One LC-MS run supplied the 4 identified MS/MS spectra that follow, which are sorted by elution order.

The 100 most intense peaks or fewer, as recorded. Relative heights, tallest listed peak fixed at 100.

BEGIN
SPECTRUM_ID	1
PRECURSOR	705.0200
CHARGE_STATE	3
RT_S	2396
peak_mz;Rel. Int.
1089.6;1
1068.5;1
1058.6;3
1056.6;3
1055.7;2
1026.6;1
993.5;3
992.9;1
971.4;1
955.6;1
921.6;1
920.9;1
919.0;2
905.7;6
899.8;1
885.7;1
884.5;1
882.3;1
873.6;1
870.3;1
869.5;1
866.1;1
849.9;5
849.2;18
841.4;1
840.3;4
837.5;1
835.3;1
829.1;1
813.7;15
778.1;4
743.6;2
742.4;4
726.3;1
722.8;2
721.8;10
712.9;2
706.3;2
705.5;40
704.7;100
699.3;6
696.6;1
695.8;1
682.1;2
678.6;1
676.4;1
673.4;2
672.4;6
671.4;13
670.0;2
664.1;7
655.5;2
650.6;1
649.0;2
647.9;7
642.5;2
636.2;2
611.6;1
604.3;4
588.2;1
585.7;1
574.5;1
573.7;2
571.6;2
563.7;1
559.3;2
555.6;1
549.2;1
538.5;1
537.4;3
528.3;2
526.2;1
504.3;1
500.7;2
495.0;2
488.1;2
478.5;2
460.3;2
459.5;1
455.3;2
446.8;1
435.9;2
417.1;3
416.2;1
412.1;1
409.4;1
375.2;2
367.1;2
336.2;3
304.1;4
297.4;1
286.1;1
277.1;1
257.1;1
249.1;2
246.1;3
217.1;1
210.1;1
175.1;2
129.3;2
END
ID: GDMLAAIDRN[+0.9840]GQKAPAQEAR (95%)
Mods: deamidation on N10; Residues whose order the peaks leave open: G1-D2, I7-D8, R9-N10, G11-Q12, P15-Q17
Peak identities:
175.1: y1
246.1: y2
286.1: b3-18
304.1: b3
375.2: y3
417.1: b4
435.9: y8^2+
460.3: a5
488.1: b5
528.3: y10^2+
559.3: b6
604.3: y17^3+
647.9: y18^3+
664.1: y12^2+
671.4: y6
699.3: precursor-18^3+
721.8: b14^2+ or y13^2+
742.4: y7
743.6: y7 13C
778.1: y14^2+
813.7: y15^2+
849.2: y16^2+
905.7: y17^2+
1055.7: y10
1058.6: b10

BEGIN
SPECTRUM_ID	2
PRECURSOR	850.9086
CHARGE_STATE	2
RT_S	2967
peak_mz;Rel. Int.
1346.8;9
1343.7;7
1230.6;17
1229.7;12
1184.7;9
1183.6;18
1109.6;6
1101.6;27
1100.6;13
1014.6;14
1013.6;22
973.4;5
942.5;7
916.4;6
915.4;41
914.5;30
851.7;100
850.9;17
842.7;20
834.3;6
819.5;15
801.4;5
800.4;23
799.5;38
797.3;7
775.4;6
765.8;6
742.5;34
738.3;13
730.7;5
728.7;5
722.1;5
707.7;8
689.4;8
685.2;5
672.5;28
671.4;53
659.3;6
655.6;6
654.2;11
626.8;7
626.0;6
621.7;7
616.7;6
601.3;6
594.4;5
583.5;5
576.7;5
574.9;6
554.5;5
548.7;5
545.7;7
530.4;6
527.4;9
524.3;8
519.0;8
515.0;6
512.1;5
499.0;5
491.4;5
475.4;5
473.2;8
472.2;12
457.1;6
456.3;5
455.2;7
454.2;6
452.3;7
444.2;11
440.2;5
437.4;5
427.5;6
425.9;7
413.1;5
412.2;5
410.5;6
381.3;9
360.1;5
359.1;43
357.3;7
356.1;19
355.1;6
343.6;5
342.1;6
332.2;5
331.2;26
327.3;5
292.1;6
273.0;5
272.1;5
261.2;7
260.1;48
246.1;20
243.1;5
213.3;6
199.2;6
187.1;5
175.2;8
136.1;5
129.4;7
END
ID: SGDVIESVN[+0.9840]GAPVNDAR (98%)
Mods: deamidation on N9; Residues whose order the peaks leave open: S1-D3, P12-D15
Peak identities:
175.2: y1
246.1: y2
260.1: b3
331.2: a4
359.1: b4
360.1: b4 13C
444.2: a5
454.2: b5-18
472.2: b5
601.3: b6
671.4: y6
672.5: y6 13C
742.5: y7
799.5: y8
800.4: y8 13C
914.5: y9
1013.6: y10
1014.6: y10 13C
1100.6: y11
1109.6: b12-18
1229.7: y12

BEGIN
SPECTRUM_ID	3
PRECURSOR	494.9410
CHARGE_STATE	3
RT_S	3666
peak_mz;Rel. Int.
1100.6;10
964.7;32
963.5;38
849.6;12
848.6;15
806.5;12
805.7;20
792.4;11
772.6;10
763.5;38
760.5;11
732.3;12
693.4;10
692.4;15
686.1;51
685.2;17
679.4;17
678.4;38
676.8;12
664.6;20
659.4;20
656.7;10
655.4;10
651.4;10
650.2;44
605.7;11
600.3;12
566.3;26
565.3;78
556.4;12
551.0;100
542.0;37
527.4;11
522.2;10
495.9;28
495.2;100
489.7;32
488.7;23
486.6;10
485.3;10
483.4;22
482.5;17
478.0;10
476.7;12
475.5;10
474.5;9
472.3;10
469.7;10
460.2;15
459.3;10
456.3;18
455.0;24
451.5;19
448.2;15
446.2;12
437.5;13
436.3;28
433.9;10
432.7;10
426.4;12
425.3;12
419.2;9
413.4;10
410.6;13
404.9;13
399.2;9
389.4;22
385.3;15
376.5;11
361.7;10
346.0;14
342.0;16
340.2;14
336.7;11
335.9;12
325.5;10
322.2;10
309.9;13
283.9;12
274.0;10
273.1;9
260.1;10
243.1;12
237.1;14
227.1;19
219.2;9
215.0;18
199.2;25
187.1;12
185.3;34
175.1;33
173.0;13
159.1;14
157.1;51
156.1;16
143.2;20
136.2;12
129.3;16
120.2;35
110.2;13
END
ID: LAVVHN[+0.9840]GIIENFR (95%)
Mods: deamidation on N6; Residues whose order the peaks leave open: L1-A2, N6-G7
Peak identities:
110.2: imm. H
120.2: imm. F
157.1: a2 or y1-18
175.1: y1
185.3: b2
322.2: y2
419.2: y3-17
436.3: y3
482.5: y8^2+
542.0: y9-18^2+
551.0: y9^2+
565.3: y4
566.3: y4 13C
600.3: y10^2+
650.2: y11^2+
678.4: y5
679.4: y5 13C
692.4: b7
963.5: y8
1100.6: y9

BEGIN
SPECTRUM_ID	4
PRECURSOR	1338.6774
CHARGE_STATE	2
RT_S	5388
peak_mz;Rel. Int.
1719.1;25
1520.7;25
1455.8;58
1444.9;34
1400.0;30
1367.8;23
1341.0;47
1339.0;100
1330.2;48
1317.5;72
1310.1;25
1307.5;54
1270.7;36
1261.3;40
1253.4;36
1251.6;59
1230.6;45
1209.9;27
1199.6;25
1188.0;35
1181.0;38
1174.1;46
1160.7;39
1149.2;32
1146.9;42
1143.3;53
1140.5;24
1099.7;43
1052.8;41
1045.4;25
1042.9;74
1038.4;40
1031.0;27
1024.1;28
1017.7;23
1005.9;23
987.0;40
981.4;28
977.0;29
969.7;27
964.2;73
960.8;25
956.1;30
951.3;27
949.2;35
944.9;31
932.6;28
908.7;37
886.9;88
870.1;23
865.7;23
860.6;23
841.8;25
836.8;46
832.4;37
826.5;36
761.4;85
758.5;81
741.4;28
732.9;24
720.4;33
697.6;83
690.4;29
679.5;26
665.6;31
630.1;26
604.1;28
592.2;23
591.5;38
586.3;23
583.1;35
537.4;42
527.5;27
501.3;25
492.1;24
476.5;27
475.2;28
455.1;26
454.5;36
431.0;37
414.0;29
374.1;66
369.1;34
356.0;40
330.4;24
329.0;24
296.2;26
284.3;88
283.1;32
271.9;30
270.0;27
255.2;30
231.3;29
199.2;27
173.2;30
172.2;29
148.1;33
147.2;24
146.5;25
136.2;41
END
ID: AVILGQDPYPTPGDANGLAFSYVGPR picked at isotope +1 (98%)
Mods: none; Residues whose order the peaks leave open: A1-V2, Q6-D7, P8-Y9, P10-T11, P12-D14, A15-S21, Y22-V23, G24-R26
Peak identities:
136.2: imm. Y
284.3: b3
329.0: y3
454.5: b5
591.5: y5
679.5: b7-18
697.6: b7
1140.5: y22^2+
1251.6: y12
1253.4: y24^2+
1520.7: y15
1719.1: y17

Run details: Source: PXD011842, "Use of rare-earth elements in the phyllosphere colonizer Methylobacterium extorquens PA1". Organism of origin: Methylorubrum extorquens PA1. Recorded for this sample: strain: PA1; material: bacterial cells; setting: in planta (Arabidopsis thaliana phyllosphere). The peptides result from digestion with trypsin. Spectra were recorded on Orbitrap Fusion using HCD fragmentation. Expect fragment mass errors of up to 0.5 m/z.